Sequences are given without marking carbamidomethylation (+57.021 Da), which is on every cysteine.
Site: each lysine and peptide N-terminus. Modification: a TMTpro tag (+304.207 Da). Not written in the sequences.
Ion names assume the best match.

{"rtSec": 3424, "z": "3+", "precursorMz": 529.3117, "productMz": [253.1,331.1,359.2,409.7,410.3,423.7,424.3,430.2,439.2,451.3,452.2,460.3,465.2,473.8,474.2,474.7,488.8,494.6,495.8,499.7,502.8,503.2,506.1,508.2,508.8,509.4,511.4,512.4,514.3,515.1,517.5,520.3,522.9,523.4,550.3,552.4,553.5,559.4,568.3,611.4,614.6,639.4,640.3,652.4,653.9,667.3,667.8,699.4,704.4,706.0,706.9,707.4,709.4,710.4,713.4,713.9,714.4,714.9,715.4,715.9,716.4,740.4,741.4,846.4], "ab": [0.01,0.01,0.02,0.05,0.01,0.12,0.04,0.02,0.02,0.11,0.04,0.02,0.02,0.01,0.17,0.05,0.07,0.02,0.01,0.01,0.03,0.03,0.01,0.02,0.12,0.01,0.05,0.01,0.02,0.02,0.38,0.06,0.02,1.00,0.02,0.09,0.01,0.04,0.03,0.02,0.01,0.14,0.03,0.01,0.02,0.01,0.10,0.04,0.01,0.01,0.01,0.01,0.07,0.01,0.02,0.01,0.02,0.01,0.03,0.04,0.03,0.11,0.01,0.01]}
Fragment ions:
423.7,b(5)^2
439.2,y(5)^2
451.3,y(1)
465.2,b(6)-18^2
474.2,b(6)^2
508.8,b(7)-18^2
511.4,a(2)
517.5,b(7)^2
523.4,parent-18^3
552.4,y(2)
553.5,y(2) iso1
639.4,y(3)
640.3,y(3) iso1
709.4,b(4)
710.4,b(4) iso1
740.4,y(4)
741.4,y(4) iso1
Proposed sequence: FSLGHTSTK (prob. 0.99)
Mods: only the fixed ones
Elemental formula: C59[13C]14H118N14[15N]4O20
Theoretical neutral mass: 1584.9121 Da
Mass error: +0.7 ppm
Protein: Cysteine desulfurase (KY5_5643, A0A291QG43)
Location: 358-366
Observed mass: 1584.913 Da
Stretches of unproven order: F1-G4

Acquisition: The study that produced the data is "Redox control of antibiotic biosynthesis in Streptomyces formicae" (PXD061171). Taxonomy: Streptomyces formicae. Sample conditions: material: whole-cell biomass; medium: SFM agar; time: 5 days growth. Peptides were generated by digestion with trypsin. Instrument and fragmentation method: Orbitrap Eclipse, CID. Fragment m/z values are accurate only to about 0.5.